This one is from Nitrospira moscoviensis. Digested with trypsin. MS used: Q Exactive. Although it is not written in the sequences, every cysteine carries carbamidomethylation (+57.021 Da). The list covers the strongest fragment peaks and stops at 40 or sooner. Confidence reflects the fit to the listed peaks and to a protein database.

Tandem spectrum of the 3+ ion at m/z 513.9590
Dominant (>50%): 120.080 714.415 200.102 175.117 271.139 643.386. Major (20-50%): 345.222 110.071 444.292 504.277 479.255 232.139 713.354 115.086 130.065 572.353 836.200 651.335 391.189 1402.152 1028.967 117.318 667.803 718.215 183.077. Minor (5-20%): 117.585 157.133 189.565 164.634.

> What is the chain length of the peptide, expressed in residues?
15 residues.

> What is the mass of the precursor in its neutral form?
Multiplying (m/z − 1.00728) by 3 gives a neutral mass of 1538.855 Da.

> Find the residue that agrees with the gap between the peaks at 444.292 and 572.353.
It works out to 128.061, which fits glutamine (Q) (residue mass 128.059).

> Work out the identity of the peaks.
175.117 y1
183.077 b2-NH3
200.102 b2
232.139 y2
271.139 b3
345.222 y3
444.292 y4
572.353 y5
643.386 y6
713.354 b7
714.415 y7

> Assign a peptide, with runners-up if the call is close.
AQALPTMIAAQVIGR, probability 99%